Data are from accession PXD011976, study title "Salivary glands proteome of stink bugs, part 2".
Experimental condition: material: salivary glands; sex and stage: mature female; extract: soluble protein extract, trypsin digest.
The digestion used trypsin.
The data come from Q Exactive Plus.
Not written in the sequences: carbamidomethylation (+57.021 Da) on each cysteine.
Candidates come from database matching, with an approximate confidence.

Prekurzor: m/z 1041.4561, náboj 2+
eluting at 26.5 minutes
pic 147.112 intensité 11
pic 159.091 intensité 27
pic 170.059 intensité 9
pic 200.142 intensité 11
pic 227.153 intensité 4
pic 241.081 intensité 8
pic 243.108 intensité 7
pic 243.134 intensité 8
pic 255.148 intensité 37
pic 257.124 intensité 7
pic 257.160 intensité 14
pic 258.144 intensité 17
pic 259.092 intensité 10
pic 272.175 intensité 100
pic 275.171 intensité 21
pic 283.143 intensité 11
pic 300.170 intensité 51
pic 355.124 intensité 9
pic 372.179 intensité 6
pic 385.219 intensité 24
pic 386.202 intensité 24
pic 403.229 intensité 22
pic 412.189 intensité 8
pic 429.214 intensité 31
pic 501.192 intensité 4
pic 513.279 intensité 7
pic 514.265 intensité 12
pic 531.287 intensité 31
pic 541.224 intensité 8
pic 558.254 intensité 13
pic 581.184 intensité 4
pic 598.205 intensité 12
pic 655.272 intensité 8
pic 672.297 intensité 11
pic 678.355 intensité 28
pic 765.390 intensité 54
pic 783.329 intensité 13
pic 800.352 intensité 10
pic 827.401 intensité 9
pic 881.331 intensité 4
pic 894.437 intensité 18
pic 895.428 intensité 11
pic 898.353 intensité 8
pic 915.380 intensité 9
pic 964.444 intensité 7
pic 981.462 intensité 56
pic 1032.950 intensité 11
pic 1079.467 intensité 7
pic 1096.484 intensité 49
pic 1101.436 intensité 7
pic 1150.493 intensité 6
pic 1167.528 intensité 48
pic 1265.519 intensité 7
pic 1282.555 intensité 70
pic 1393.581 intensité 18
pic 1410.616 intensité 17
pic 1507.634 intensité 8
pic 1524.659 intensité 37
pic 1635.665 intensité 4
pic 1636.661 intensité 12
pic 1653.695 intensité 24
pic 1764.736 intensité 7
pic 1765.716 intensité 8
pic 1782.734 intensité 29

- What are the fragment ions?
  [(272.18, "a(2)"), (1282.56, "y(11)"), (981.46, "y(8)"), (765.39, "y(6)"), (300.17, "b(2)"), (1096.48, "y(9)"), (1167.53, "y(10)"), (1524.66, "y(13)"), (531.29, "y(4)"), (429.21, "b(3)"), (1782.73, "y(15)"), (678.36, "y(5)"), (159.09, "Imm-W"), (386.20, "y(3)-NH3"), (1653.70, "y(14)"), (385.22, "y(3)-H2O"), (403.23, "y(3)"), (275.17, "y(2)"), (1393.58, "y(12)-NH3"), (894.44, "y(7)"), (258.14, "y(2)-NH3"), (1410.62, "y(12)"), (257.16, "y(2)-H2O"), (783.33, "b(6)-NH3"), (558.25, "b(4)"), (514.27, "y(4)-NH3"), (1636.66, "y(14)-NH3"), (672.30, "b(5)"), (147.11, "y(1)"), (1032.95, "precursor-NH3(2+)"), (800.35, "b(6)"), (259.09, "int. EE"), (915.38, "b(7)"), (241.08, "int. EE-H2O"), (655.27, "b(5)-NH3"), (898.35, "b(7)-NH3"), (1507.63, "y(13)-NH3"), (1765.72, "y(15)-NH3"), (243.13, "int. LE"), (513.28, "y(4)-H2O"), (1265.52, "y(11)-NH3"), (1079.47, "y(9)-NH3"), (243.11, "int. NQ"), (964.44, "y(8)-NH3"), (1764.74, "y(15)-H2O"), (257.12, "int. QQ"), (1101.44, "b(9)"), (1150.49, "y(10)-NH3"), (501.19, "int. EENQ"), (1635.67, "y(14)-H2O")]

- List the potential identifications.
  WLEENQDADSESFQQQK
Est. probability: 99%

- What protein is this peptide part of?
  Endoplasmic reticulum chaperone BIP (NEZAVI_LOCUS11032, A0A9P0HHD9), residues 602 to 618.

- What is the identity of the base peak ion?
  m/z 272.175, ion a(2), the first 2 residues (WL), charge 1+, minus CO.

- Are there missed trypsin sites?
  No site was missed.

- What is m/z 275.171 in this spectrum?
  The peak at m/z 275.171 is assigned to y(2), which represents the last 2 residues (QK), charge 1+.